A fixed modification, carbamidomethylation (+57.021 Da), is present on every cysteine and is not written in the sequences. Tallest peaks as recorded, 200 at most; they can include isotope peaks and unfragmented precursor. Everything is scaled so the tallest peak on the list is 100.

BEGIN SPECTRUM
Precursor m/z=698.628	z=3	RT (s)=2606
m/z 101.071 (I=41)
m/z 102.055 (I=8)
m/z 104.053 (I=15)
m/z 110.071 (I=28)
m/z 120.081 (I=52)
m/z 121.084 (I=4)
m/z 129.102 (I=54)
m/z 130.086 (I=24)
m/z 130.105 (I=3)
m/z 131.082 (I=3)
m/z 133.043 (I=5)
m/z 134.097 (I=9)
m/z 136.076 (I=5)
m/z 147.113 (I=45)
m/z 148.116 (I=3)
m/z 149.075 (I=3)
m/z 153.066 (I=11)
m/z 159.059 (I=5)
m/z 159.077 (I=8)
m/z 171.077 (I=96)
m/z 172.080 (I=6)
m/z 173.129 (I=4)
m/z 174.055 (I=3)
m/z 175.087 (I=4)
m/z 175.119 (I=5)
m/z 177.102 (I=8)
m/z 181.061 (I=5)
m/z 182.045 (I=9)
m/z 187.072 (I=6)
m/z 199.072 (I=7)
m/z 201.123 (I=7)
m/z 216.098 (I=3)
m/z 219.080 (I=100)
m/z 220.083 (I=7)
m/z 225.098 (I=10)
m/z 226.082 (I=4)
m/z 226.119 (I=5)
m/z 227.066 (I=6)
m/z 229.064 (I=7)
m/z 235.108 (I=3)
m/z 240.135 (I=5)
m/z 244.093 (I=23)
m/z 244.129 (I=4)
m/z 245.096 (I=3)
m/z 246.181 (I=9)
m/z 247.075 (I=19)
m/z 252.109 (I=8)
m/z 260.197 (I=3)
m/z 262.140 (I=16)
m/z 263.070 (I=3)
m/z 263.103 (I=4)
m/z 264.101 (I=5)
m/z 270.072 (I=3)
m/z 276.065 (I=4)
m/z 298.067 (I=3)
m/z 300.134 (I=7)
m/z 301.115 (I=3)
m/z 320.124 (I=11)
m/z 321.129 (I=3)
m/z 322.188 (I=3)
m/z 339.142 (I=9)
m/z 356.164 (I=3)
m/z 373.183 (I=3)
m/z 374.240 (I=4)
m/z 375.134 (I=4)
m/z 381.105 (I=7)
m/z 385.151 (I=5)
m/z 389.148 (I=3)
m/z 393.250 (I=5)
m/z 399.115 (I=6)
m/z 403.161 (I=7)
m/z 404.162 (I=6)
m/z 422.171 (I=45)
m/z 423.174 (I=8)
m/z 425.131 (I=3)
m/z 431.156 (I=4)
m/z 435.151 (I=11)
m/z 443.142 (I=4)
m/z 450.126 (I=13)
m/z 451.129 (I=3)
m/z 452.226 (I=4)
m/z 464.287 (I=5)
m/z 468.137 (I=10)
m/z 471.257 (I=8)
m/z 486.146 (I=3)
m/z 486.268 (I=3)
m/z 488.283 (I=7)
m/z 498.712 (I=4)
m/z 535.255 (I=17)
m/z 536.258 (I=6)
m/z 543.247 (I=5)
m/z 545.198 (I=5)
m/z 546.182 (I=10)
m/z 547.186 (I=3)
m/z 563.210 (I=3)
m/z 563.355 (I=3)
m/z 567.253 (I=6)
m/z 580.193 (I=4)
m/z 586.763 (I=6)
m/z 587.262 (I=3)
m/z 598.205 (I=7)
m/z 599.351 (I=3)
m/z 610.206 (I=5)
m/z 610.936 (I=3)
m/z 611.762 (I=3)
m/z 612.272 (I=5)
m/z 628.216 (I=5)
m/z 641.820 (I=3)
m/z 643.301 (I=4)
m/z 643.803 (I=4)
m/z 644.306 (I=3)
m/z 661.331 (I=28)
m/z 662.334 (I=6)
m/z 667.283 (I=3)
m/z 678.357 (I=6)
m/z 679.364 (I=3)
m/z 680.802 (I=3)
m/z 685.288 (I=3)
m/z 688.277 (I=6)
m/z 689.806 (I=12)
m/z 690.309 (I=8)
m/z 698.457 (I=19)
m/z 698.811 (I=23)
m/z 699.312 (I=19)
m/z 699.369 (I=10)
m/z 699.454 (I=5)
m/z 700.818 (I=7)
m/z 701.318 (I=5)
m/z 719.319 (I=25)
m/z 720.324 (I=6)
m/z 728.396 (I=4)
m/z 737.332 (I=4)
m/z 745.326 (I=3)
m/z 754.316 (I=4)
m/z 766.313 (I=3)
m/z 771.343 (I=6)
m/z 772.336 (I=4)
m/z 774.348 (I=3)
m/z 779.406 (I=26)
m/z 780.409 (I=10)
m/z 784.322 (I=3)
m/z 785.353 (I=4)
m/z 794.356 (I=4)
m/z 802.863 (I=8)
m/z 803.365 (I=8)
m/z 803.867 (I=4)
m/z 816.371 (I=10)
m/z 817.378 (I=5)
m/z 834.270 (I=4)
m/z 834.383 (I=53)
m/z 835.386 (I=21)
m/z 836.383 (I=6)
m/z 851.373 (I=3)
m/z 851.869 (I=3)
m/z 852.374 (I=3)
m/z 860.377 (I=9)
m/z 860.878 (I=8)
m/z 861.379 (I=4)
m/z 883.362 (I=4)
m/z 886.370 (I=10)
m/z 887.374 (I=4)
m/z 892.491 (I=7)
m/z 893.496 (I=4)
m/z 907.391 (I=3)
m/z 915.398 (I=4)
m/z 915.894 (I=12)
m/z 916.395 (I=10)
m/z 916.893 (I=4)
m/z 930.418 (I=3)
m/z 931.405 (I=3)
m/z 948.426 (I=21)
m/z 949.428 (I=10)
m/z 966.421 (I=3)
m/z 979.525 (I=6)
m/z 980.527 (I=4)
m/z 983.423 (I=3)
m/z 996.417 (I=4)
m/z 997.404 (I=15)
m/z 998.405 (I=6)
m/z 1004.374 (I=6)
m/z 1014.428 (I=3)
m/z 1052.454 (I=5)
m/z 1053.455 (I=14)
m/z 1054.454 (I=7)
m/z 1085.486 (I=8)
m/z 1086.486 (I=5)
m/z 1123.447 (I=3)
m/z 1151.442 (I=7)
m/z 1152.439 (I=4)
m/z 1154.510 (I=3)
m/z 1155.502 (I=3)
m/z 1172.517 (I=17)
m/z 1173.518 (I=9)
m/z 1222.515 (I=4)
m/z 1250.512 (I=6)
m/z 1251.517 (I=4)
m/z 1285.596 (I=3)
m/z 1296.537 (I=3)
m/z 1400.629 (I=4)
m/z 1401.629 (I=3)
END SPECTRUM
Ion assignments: 147.113 y(1), 262.140 y(2), 422.171 y(3), 535.255 y(4), 737.332 y(5), 834.383 y(6), 948.426 y(7), 1085.486 y(8), 543.247 y(8) 2+, 1172.517 y(9), 586.763 y(9) 2+, 1285.596 y(10), 643.301 y(10) 2+, 1400.629 y(11), 700.818 y(11) 2+, 774.348 y(12) 2+, 802.863 y(13) 2+, 860.377 y(14) 2+, 247.075 b(2), 375.134 b(3), 129.102 y(1)-H2O, 130.086 y(1)-NH3, 244.129 y(2)-H2O, 404.162 y(3)-H2O, 719.319 y(5)-H2O, 816.371 y(6)-H2O, 930.418 y(7)-H2O, 931.405 y(7)-NH3, 1154.510 y(9)-H2O, 794.356 y(13)-NH3 2+, 851.373 y(14)-H2O 2+, 851.869 y(14)-NH3 2+, 915.398 y(15)-H2O 2+, 915.894 y(15)-NH3 2+, 229.064 b(2)-H2O, 219.080 a(2), 173.129 internal-IS-CO, 201.123 internal-IS, 216.098 internal-QD-CO, 225.098 internal-SH, 235.108 internal-FD-CO, 244.093 internal-QD, 252.109 internal-HN, 263.103 internal-FD, 276.065 internal-CD, 300.134 internal-PW(+15.99), 301.115 internal-QDG, 320.124 internal-DGF, 321.129 internal-SHN-H2O, 339.142 internal-SHN, 389.148 internal-ICD, 435.151 internal-DGFD, 452.226 internal-ISHN, 688.277 internal-PW(+15.99)ICD, 101.071 imm(Q), 104.053 imm(M), 110.071 imm(H), 120.081 imm(F), 133.043 imm(C(cam)), 121.084 imm(F) isotope, 130.105 y(1)-H2O isotope, 148.116 y(1) isotope, 220.083 a(2) isotope, 245.096 internal-QD isotope, 423.174 y(3) isotope, 536.258 y(4) isotope, 587.262 y(9) 2+ isotope, 643.803 y(10) 2+ isotope, 644.306 y(10) 2+ 2nd isotope, 701.318 y(11) 2+ isotope, 720.324 y(5)-H2O isotope, 803.365 y(13) 2+ isotope, 803.867 y(13) 2+ 2nd isotope, 817.378 y(6)-H2O isotope, 835.386 y(6) isotope, 836.383 y(6) 2nd isotope, 852.374 y(14)-NH3 2+ isotope, 860.878 y(14) 2+ isotope, 861.379 y(14) 2+ 2nd isotope, 916.395 y(15)-NH3 2+ isotope, 916.893 y(15)-NH3 2+ 2nd isotope, 949.428 y(7) isotope, 1086.486 y(8) isotope, 1173.518 y(9) isotope, 1401.629 y(11) isotope
Candidate: DMQDGFDISHNPW(+15.99)ICDK 90%
Theoretical neutral mass: 2092.8619 Da | Explained intensity: 56% | Protein: Leucine-rich HEV glycoprotein (Lrg1, Q91XL1) | Organism: Mus musculus

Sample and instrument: Species of origin: Mus musculus. Conditions of this sample: material: blood plasma. Protein digestion was performed with trypsin. The spectra were recorded with HCD fragmentation.